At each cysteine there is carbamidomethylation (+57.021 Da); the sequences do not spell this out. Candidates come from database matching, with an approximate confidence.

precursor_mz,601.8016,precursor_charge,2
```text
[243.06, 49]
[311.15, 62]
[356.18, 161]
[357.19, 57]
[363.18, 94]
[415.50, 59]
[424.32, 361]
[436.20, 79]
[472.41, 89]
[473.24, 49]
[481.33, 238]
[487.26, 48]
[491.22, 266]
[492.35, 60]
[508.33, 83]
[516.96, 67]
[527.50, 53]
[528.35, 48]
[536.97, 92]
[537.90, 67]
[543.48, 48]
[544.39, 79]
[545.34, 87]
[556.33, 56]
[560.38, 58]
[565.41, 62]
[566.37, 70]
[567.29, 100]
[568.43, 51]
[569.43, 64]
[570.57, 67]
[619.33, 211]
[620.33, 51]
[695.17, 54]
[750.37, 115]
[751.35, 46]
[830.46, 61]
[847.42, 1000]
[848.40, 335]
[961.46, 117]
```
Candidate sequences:
1. IGANPMQQTSR (0.99)
Elemental formula: C48H83N17O17S; Monoisotopic mass: 1201.5874 Da; Error: +1.1 ppm; Bond coverage: 8 of 10; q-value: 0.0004; Measured neutral mass: 1201.589 Da
Labelled peaks: 356.18 = b4 | 357.19 = b4 isotope | 363.18 = y3 | 424.32 = y7^2 | 436.20 = b5-NH3 | 472.41 = y8-H2O^2 | 481.33 = y8^2 | 491.22 = y4 | 492.35 = y4 isotope | 516.96 = y9^2 | 545.34 = y10^2 | 556.33 = a6 | 566.37 = b6-H2O | 567.29 = b6-NH3 | 619.33 = y5 | 620.33 = y5 isotope | 750.37 = y6 | 751.35 = y6 isotope | 830.46 = y7-NH3 | 847.42 = y7 | 848.40 = y7 isotope | 961.46 = y8

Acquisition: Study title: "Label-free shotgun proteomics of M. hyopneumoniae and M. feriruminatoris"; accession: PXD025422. Species in the dataset: Mesomycoplasma hyopneumoniae 232 and Mycoplasma feriruminatoris. Experimental condition: strain: 232; material: cells; medium: Hayflick medium without glucose with 0.5% sodium pyruvate; time: 48 h growth. Digest: trypsin. Fragment spectra were generated by CID and measured on LTQ Orbitrap Velos. Fragment tolerance: 0.5 m/z.